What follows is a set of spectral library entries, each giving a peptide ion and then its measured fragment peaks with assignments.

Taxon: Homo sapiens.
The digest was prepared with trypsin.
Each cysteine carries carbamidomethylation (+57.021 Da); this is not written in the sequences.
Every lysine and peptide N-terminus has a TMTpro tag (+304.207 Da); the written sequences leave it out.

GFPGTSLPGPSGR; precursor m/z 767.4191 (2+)
155.081	4	?
175.118	3	y1+
178.250	3	?
230.169	6	?
362.235	12	b1+
399.198	4	y4-NH3+
413.214	5	?
416.224	3	y4+
481.308	11	a2+
509.303	11	b2+
510.266	15	?
536.245	5	?
553.272	15	y6-NH3+
570.298	20	y6+
666.357	3	y7-NH3+
683.381	6	y7+
764.425	3	b5+
770.415	4	y8+
851.457	8	b6+
964.542	5	b7+
1009.514	4	?
1025.535	34	y11+
1172.601	6	y12+
1229.624	4	?
1304.669	10	?
1333.682	4	?
1334.690	5	?
1356.673	4	?
1357.679	6	?
1359.689	13	?
1360.691	14	?
1373.699	15	?
1374.698	32	?
1375.702	44	?
1376.706	72	?
1377.708	87	?
1378.711	100	?
1403.699	3	?
1405.704	4	?
1406.708	6	?
Confidence: high, 99%

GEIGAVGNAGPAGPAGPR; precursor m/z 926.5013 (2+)
230.169	8	?
312.166	6	y3-NH3+
362.235	6	b1+
463.283	7	a2+
491.278	18	b2+
497.282	5	y5+
554.304	5	y6+
604.362	7	b3+
661.383	10	b4+
722.393	5	y8+
732.420	12	b5+
762.388	6	y9-NH3+
779.415	9	y9+
831.488	6	b6+
850.452	8	y10+
947.468	6	y11-NH3+
1002.552	5	b8+
1021.516	18	y12+
1120.584	11	y13+
1130.611	5	b10+
1191.620	8	y14+
1248.641	27	y15+
1361.725	20	y16+
1490.766	6	y17+
1547.788	5	?
1548.793	7	?
1605.814	5	?
1622.833	9	?
1623.836	11	?
1675.842	8	?
1677.849	15	?
1679.855	22	?
1691.863	16	?
1692.863	39	?
1693.867	45	?
1694.870	67	?
1695.873	82	?
1696.876	100	?
1722.865	5	?
1724.869	5	?
Confidence: high, 99%

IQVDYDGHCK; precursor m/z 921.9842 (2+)
175.118	25	?
230.169	68	?
232.176	9	?
248.193	9	?
261.169	10	?
305.213	100	intact tag
388.287	17	?
390.303	52	a1+
418.298	84	b1+
434.256	10	?
451.319	42	y1+
462.245	27	?
546.356	63	b2+
548.343	11	?
611.349	62	y2+
617.430	10	a3+
645.425	23	b3+
748.408	28	y3+
760.450	68	b4+
805.430	60	y4+
1038.540	32	b6+
1039.542	46	?
1083.517	18	y6+
1084.521	47	?
1095.562	13	b7+
1096.562	21	?
1198.544	17	y7+
1199.546	20	y7+ isotope
1204.625	12	?
1205.624	16	?
1233.622	18	?
1238.534	9	?
1298.613	14	?
1409.651	20	?
1669.815	10	?
1670.824	14	?
1683.836	18	?
1685.835	26	?
1686.838	32	?
1688.845	56	?
Confidence: high, 99%